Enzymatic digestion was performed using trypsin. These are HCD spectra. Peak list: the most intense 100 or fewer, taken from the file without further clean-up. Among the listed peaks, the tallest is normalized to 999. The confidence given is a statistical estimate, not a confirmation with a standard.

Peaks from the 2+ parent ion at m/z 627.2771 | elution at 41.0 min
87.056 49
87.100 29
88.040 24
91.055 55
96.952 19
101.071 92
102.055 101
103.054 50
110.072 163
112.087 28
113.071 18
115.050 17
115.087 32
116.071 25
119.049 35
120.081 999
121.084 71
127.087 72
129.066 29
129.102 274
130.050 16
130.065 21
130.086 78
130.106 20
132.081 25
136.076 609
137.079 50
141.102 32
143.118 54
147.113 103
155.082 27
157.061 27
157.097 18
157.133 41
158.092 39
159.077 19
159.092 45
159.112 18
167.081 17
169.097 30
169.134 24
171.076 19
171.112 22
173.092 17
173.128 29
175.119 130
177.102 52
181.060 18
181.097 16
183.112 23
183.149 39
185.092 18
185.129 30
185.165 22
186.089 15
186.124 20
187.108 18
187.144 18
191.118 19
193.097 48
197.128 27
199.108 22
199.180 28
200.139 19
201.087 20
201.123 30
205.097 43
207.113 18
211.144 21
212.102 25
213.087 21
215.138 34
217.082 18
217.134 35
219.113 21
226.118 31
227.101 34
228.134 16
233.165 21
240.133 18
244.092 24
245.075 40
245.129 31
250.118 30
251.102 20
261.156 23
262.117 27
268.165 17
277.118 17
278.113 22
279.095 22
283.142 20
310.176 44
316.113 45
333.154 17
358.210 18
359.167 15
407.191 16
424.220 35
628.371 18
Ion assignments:
87.056: immonium N
88.040: immonium D
102.055: immonium E
120.081: immonium F
121.084: immonium F M+1
129.102: y1-H2O
130.086: y1-NH3
136.076: immonium Y
137.079: immonium Y M+1
147.113: y1
177.102: a2
205.097: b2
310.176: y2
316.113: internal DEA
333.154: internal AFN
407.191: y3-NH3
424.220: y3
Sequence: FGYDEAFNYK - 0.90
PTMs: none | Molecular formula: C60H76N12O18 | Calculated mass: 1252.5401 Da | Mass error: -0.3 ppm | Explained intensity: 51% | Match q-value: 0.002